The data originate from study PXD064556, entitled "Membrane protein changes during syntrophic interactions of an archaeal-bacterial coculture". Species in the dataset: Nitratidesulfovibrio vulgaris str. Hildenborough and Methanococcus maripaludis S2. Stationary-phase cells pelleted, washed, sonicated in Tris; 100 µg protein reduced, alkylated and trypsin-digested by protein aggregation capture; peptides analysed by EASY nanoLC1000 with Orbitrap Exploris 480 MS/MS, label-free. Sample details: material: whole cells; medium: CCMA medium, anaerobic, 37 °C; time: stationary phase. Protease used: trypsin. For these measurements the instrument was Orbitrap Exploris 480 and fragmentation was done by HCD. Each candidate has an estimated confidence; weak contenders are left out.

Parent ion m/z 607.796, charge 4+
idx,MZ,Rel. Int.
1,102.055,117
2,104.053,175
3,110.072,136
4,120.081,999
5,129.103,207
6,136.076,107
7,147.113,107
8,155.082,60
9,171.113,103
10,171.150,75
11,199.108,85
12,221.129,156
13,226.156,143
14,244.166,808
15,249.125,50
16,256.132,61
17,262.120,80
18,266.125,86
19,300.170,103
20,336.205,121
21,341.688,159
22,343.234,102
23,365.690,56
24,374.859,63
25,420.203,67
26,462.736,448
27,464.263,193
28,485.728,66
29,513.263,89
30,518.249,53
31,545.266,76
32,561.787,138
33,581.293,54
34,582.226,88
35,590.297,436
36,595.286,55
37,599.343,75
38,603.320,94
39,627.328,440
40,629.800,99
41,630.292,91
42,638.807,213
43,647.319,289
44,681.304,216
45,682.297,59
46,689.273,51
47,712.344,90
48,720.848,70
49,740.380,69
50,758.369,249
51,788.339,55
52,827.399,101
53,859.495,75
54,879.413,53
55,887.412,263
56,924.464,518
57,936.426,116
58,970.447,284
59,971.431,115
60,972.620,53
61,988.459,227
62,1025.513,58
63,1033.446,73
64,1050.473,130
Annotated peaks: y1 147.11 | y2 244.17 | y3 343.23 | y5 603.32 | y6 740.38 | y8 924.46 | y8^2+ 462.74 | y9 1025.51 | y9^2+ 513.26 | y10^2+ 561.79 | y10^3+ 374.86 | y11^2+ 590.30 | y12^2+ 647.32 | y13^2+ 720.85 | b3 336.21 | b4 464.26 | b5 627.33 | b6 758.37 | b7 887.41 | b8 988.46 | y1-H2O 129.10 | y2-H2O 226.16 | y11-H2O^2+ 581.29 | y12-NH3^2+ 638.81 | y13-NH3^2+ 712.34 | b8-H2O 970.45 | b8-NH3 971.43 | b8-H2O^2+ 485.73 | a2 171.15 | internal GP 155.08 | internal PT-CO 171.11 | internal PT 199.11 | internal TF-CO 221.13 | internal TF 249.13 | internal GPT 256.13 | internal FN 262.12 | internal HQ 266.13 | internal PSHMEV 681.30 | imm. E 102.06 | imm. M 104.05 | imm. H 110.07 | imm. F 120.08 | imm. Y 136.08
Match: VVHQYMETFNGPTPSHMEVPK, 0.99
Modifications: none
Elemental formula: C108H162N28O32S2
Monoisotopic mass: 2427.1351 Da
Cleavages seen: 16 of 20
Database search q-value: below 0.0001
Species: Nitratidesulfovibrio vulgaris